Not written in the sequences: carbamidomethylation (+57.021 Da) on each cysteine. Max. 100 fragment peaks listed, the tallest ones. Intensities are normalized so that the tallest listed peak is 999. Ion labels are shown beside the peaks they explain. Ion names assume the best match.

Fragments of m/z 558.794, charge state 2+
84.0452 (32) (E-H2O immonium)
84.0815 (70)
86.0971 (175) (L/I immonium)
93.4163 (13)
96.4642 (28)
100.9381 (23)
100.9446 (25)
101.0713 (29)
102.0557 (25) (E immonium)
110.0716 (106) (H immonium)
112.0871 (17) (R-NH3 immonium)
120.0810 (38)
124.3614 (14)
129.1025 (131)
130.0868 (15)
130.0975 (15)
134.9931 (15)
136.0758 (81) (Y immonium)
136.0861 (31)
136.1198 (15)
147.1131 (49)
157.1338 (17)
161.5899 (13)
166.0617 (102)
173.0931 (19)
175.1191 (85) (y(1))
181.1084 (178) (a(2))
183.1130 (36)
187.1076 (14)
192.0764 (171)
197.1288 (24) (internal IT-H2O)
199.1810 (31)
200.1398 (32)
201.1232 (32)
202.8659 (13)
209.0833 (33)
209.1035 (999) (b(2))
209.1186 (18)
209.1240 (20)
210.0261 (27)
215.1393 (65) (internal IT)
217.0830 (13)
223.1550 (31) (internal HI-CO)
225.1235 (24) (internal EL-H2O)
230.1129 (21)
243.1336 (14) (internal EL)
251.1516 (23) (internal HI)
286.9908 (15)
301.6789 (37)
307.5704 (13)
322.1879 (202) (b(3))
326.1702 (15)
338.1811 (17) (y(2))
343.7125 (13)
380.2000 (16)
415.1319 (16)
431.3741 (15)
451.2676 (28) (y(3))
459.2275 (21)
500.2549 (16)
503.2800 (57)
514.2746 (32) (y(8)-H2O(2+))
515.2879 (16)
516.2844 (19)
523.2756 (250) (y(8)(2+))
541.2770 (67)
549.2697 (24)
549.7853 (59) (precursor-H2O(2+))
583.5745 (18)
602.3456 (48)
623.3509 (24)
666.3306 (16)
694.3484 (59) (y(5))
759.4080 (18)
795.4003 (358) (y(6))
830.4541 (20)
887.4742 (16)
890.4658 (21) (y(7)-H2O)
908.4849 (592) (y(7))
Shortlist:
- AHITNELYR	0.99
PTMs: none; Chemical formula: C49H77N15O15; Calculated mass: 1115.5724 Da; Intensity explained: 68%; Bond coverage: 7 of 8; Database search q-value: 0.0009; Species: Pristionchus pacificus; Stretches of unproven order: N5-E6

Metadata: The study covers Caenorhabditis briggsae and Pristionchus pacificus. Gravid adult lysate immunoprecipitation; short SDS-PAGE run, in-gel trypsin digestion, StageTip desalting; nano-LC C18 94 min gradient on Q Exactive Plus, top 10 data-dependent acquisition, label-free quantification with MaxQuant. Experimental condition: material: whole animals (gravid adults); genotype: wild type; treatment: IgG control (rabbit IgG); time: adult; extract: immunoprecipitation. Protease for the digest: trypsin. Fragmentation: HCD; instrument: Q Exactive Plus.